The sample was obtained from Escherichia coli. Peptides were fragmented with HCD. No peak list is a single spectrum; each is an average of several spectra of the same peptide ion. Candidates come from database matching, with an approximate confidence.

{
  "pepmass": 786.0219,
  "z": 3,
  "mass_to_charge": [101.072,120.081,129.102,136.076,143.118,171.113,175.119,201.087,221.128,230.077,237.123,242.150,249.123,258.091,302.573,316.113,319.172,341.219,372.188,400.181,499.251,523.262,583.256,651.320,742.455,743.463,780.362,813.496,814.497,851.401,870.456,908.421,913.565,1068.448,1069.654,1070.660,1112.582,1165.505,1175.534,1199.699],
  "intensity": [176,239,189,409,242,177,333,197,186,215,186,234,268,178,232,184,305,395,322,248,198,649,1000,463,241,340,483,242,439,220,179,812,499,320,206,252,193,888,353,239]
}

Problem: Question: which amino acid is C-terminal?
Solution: Arginine, written R.

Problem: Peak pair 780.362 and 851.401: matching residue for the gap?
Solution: Delta = 71.039; match: alanine (A) (residue mass 71.037).

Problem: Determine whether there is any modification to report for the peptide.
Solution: Affirmative: carbamidomethylation on C13.

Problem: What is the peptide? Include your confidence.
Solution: GLNDVLTYAEDPC(+57.02)GAEQGFSGR
Conf.: 0.99

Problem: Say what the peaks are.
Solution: 583.256 -> y11(2+); 1165.505 -> y11; 908.421 -> y9; 523.262 -> y5; 780.362 -> y7; 651.320 -> y6; 136.076 -> imm. Y; 175.119 -> y1; 372.188 -> a4; 1068.448 -> y10; 319.172 -> y3; 400.181 -> b4; 143.118 -> a2; 120.081 -> imm. F; 851.401 -> y8; 230.077 -> int. ND; 499.251 -> b5; 201.087 -> int. AE; 316.113 -> int. AED; 258.091 -> int. PC(+57.02); 171.113 -> b2; 101.072 -> imm. Q

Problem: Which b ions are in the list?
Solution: b2, b4 and b5.